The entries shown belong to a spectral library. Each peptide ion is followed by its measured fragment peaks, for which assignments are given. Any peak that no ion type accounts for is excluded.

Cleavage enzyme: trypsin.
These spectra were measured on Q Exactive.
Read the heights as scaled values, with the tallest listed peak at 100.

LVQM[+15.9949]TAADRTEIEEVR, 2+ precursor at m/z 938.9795
175.119 65 [y1]; 185.165 10 [a2]; 274.187 100 [y2]; 341.219 4 [b3];
403.231 5 [y3]; 645.357 14 [y5]; 660.335 2 [b6]; 875.455 2 [y7];
906.976 78 [precursor-64(2+)]; 1031.548 4 [y8]; 1129.543 6 [y9-17]; 1410.716 4 [b13-64];
1539.762 32 [b14-64]
Estimated probability: 99%

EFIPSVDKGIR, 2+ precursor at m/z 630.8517
175.119 40 [y1]; 249.123 58 [a2]; 259.107 7 [b2-18]; 277.118 39 [b2];
436.254 3 [y8(2+)]; 473.320 32 [y4]; 774.451 12 [y7]; 871.499 100 [y8]
Estimated probability: 99%